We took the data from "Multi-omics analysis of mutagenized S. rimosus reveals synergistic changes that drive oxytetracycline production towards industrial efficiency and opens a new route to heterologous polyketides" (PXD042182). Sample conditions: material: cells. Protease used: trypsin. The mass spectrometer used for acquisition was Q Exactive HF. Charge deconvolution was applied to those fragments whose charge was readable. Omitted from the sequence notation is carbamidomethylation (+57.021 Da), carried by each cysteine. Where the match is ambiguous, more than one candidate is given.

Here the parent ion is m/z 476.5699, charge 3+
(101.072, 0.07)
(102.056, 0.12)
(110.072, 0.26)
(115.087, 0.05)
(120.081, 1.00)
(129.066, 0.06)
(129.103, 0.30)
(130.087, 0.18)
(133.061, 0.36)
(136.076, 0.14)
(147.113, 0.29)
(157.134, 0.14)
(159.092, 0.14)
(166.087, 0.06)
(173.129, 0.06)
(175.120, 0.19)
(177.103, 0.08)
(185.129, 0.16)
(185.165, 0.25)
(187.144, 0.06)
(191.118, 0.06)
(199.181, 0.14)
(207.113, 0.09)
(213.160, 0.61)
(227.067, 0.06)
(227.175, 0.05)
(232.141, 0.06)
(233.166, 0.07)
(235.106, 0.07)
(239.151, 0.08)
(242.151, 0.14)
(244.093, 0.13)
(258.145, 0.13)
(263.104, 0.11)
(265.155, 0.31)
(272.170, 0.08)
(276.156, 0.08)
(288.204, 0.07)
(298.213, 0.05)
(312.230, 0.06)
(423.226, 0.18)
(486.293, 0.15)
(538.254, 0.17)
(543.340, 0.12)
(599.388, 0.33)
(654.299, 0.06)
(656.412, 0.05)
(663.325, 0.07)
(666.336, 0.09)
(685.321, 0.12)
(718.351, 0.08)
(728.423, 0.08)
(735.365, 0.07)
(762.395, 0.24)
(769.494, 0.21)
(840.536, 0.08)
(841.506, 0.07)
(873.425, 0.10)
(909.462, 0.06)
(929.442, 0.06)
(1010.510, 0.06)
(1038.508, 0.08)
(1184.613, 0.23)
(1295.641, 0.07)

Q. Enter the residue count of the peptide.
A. The peptide is 11 residues long.

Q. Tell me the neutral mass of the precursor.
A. Mass (neutral) 1426.688 Da, computed as (m/z − 1.00728) × 3.

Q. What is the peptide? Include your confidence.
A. DQVRPFFDFEK
Estimated confidence: 99%
Alternatives: none

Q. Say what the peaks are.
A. 120.081 -> imm(F), 129.103 -> y1-H2O, 147.113 -> y1, 1184.613 -> y9, 130.087 -> y1-NH3, 423.226 -> y3, 538.254 -> y4, 258.145 -> y2-H2O, 244.093 -> b2, 685.321 -> y5, 102.056 -> imm(E), 873.425 -> b7-NH3, 276.156 -> y2, 101.072 -> imm(Q), 1295.641 -> y10-NH3, 227.067 -> b2-NH3, 929.442 -> y7

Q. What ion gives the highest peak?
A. At m/z 120.081 the ion is imm(F), which denotes the immonium ion of phenylalanine.